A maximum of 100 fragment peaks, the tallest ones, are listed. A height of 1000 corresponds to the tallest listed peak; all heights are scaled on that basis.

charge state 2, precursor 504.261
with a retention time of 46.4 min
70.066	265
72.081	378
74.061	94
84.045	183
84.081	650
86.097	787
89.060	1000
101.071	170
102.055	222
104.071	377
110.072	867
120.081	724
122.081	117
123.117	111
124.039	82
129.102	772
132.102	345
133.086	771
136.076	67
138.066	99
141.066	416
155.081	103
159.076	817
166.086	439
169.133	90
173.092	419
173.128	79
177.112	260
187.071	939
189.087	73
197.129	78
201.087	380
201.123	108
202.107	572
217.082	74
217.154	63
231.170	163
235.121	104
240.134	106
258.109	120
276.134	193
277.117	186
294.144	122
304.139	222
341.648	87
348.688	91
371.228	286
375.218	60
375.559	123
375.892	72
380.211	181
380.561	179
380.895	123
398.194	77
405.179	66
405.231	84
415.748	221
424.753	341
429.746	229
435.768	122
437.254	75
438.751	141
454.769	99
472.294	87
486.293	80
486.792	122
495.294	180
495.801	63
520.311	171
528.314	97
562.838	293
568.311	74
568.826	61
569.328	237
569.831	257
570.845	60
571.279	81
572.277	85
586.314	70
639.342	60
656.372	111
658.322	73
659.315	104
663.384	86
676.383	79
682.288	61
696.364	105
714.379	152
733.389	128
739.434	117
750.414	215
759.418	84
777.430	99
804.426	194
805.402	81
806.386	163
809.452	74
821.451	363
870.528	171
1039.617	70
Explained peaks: y1 +F at 166.086, y2 +Q at 294.144, y5 +KLQ at 663.384, y6 +S at 750.414, y7 +A at 821.451, b2 +GE at 187.071, b3 +A at 258.109, b6 +SKL at 586.314, b7 +Q at 714.379, y2-H2O at 276.134, y2-NH3 at 277.117, y3-NH3 at 405.179, y6-NH3 at 733.389, y7-NH3 at 804.426, b6-H2O at 568.311, b7-H2O at 696.364, b7-H2O++ at 348.688, a2 at 159.076, imm. E-H2O at 84.045, imm. K-NH3 at 84.081, imm. L/I at 86.097, imm. Q at 101.071, imm. E at 102.055, imm. F at 120.081
Proposed sequence: GEASKLQQF
ID confidence: almost certain, 99%
Theoretical neutral mass: 1006.5084 Da
Share of listed intensity explained: 33%
Cleavages seen: 6 of 8
Source protein: Spectrin beta chain, non-erythrocytic 1 (SPTBN1, Q01082)
Position in protein: 1059-1067
Order not fixed by the main ion series: G1-E2, K5-L6

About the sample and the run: organism=Homo sapiens. The experiment did not involve protease digestion of the sample. The peptide ions were fragmented by HCD; the mass spectrometer was Q Exactive.